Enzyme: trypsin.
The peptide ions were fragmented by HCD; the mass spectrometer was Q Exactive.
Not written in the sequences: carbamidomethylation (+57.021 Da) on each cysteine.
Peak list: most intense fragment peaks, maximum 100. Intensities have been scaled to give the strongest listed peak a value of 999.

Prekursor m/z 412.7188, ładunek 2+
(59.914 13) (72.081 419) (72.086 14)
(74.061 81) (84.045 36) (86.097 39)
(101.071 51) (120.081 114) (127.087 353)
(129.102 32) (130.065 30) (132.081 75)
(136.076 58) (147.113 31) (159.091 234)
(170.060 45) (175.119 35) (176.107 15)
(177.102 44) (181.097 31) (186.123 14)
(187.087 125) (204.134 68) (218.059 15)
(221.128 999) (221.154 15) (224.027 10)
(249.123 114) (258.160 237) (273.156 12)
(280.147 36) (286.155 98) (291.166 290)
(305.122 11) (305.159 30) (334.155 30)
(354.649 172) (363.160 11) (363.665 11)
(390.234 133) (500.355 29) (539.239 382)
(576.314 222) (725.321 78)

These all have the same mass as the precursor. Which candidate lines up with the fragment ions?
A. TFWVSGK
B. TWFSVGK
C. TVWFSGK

A

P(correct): 0.99
Peaks accounted for:
72.081: imm V
74.061: a1
120.081: imm F
129.102: y1-H2O
147.113: y1
159.091: imm W
186.123: y2-H2O
204.134: y2
221.128: a2
249.123: b2
258.160: internal WV-CO
273.156: y3-H2O
280.147: y5-NH3^2
286.155: internal WV
291.166: y3
334.155: internal FW
390.234: y4
576.314: y5